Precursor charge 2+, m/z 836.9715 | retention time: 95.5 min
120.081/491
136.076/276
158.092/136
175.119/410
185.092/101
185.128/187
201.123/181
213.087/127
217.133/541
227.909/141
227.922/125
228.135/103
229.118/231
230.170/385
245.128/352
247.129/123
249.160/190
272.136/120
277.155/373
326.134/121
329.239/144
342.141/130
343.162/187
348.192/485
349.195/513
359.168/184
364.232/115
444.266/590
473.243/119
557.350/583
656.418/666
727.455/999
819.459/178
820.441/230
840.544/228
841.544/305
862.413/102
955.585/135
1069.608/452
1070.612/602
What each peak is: y2 (247.129), b1 (329.239), b2 (444.266), b3 (557.350), b4 (656.418), b5 (727.455), b6 (840.544), b8 (1069.608), y2-H2O (229.118), int. IND (343.162), int. DPFI (473.243), imm. F (120.081), tag ion (230.170), b8 isotope (1070.612)
Leading candidate: [+229.1629]-VDIVAINDPFIDL 99%
Formula: C75[13C]4H126N15[15N]O23
Protein match: Glyceraldehyde-3-phosphate dehydrogenase (GAPDH, P04406)
Position in protein: 28-40
Protein's organism: Homo sapiens
Observed mass: 1671.928 Da
Termini: one end was not made by the enzyme

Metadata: The sample is from Homo sapiens. Recorded for this sample: strain: HEK293; material: cell lysate; treatment: anti-myc co-immunoprecipitation (PMP22 bait); extract: anti-myc immunoprecipitate; method: TMT 6-plex, MudPIT LC-MS/MS. Cleavage enzyme: trypsin. The spectra were recorded with HCD fragmentation.